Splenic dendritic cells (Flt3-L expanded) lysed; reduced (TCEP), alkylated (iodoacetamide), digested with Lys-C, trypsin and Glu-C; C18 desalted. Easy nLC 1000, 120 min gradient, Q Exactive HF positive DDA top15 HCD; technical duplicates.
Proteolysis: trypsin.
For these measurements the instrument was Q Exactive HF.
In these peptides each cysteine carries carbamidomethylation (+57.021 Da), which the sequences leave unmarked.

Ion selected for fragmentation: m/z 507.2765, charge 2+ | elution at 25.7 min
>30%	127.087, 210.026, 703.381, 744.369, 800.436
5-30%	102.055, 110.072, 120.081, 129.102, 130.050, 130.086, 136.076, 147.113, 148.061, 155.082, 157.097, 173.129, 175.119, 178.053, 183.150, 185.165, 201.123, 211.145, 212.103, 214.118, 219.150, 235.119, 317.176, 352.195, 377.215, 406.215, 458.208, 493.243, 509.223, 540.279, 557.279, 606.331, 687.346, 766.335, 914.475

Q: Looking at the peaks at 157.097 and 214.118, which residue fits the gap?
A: The two peaks differ by 57.021; this matches glycine (G), residue mass 57.021.

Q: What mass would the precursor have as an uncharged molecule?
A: It comes to 1012.538 Da, via (m/z − 1.00728) × 2.

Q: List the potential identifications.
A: VGGPPLSCVK
Estimated probability: 99%

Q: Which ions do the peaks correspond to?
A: 127.087 is internal GP-CO; 129.102 is a2; 130.086 is y1-NH3; 147.113 is y1; 155.082 is internal GP; 157.097 is b2; 173.129 is internal LS-CO; 183.150 is internal PL-CO; 201.123 is internal LS; 211.145 is internal PL; 212.103 is internal GGP; 214.118 is b3; 352.195 is y6^2+; 406.215 is y3; 458.208 is internal PLSC; 493.243 is y4; 557.279 is internal PLSCV; 606.331 is y5; 703.381 is y6; 800.436 is y7; 914.475 is y9
Probable second peptide in the scan: DGPGFYTTR, 2+, precursor 507.24. Ions: 175.119 is y1; 377.215 is y3; 540.279 is y4; 687.346 is y5; 744.369 is y6